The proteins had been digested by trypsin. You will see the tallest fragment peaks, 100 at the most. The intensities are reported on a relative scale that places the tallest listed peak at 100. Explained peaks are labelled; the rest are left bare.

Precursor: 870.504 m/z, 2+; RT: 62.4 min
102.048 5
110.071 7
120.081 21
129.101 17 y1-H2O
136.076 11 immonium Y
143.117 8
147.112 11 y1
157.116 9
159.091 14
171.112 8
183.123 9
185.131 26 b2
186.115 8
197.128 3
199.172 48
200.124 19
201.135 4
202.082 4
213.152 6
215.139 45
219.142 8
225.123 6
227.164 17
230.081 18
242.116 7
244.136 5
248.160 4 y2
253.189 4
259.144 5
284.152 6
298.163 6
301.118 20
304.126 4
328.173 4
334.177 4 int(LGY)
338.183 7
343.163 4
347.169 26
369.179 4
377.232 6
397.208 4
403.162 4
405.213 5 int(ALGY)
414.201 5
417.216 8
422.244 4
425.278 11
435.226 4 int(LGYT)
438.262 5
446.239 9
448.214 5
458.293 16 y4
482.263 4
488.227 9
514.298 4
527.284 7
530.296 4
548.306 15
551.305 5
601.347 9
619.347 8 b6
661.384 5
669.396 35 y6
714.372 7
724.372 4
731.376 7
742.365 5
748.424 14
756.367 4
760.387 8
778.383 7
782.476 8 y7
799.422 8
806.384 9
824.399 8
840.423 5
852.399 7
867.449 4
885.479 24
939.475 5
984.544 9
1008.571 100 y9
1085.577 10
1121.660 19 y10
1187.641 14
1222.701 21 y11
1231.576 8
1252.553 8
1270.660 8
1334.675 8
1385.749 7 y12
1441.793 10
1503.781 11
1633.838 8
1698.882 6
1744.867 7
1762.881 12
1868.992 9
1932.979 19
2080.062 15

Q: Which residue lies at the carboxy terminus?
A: K, lysine.

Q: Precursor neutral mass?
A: By the relation M = (m/z − 1.00728) × 2, M is 1738.993 Da.

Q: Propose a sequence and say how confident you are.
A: IALGYTLPELPNPITK, probability 99%

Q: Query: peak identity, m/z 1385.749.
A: m/z 1385.749 is identified as y12, representing the last 12 residues (YTLPELPNPITK), charge 1+.

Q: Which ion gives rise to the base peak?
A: For m/z 1008.571, the assignment is y9: the last 9 residues (PELPNPITK), charge 1+.